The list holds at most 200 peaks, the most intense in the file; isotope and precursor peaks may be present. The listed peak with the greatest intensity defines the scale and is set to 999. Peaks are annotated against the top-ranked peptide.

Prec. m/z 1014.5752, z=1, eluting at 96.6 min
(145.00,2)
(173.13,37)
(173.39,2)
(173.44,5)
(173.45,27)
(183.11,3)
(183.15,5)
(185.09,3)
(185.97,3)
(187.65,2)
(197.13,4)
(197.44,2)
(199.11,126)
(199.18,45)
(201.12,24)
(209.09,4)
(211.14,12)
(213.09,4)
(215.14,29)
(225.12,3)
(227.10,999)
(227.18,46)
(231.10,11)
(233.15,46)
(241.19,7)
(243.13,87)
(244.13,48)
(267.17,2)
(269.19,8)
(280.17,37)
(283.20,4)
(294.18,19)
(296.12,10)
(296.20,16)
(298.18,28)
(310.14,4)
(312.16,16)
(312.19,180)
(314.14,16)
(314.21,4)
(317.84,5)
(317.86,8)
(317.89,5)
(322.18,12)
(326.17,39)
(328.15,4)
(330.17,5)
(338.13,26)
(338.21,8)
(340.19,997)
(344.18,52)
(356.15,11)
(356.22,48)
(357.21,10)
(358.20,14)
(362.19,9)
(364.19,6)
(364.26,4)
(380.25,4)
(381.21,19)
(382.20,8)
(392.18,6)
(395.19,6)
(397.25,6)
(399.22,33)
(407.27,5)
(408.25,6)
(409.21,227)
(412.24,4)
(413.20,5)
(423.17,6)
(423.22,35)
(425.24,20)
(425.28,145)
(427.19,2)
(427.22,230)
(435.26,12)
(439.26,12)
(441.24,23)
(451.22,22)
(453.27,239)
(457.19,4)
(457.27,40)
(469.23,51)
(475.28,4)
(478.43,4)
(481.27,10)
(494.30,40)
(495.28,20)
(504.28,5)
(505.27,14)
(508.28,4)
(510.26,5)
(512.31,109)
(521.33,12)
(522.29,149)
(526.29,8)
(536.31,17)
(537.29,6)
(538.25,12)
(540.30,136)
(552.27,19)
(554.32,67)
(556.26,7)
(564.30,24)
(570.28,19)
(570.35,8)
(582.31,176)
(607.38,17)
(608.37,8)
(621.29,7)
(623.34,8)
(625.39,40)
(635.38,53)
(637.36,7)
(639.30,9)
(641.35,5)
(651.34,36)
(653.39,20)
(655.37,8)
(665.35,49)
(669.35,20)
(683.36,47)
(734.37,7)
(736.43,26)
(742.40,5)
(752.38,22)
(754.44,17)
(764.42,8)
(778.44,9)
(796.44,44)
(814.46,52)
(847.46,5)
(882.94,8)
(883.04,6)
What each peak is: 173.13 (a2) | 201.12 (b2) | 215.14 (y2-H2O) | 233.15 (y2) | 298.18 (b3) | 322.18 (LPE-H2O internal) | 338.21 (EII-H2O internal) | 340.19 (LPE internal) | 344.18 (y3-H2O) | 356.22 (EII internal) | 362.19 (y3) | 399.22 (a4) | 409.21 (b4-H2O) | 427.22 (b4) | 453.27 (LPEI internal) | 457.27 (y4-H2O) | 475.28 (y4) | 512.31 (a5) | 522.29 (b5-H2O) | 540.30 (b5) | 570.35 (y5-H2O) | 582.31 (PEIIE internal) | 625.39 (a6) | 635.38 (b6-H2O) | 653.39 (b6) | 683.36 (PEIIET internal) | 764.42 (b7-H2O) | 796.44 (y7-H2O) | 814.46 (y7)
What it could be:
1. SLPEIIETL | 0.99
Share of listed intensity explained: 50%
Bond coverage: 6 of 8
Protein: Zinc finger MYM-type protein 1 (ZMYM1, Q5SVZ6)
Location: 822-830
Observed mass: 1013.568 Da
Residues whose order the peaks leave open: S1-L2, T8-L9

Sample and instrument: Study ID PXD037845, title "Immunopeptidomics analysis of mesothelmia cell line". Sample species: Homo sapiens. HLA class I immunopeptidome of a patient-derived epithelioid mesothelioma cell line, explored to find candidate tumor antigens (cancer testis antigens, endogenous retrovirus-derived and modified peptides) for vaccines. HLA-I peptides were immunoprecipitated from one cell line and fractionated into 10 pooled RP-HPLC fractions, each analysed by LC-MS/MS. Take into account that no protease digestion was applied to these peptides. Recorded on Orbitrap Fusion.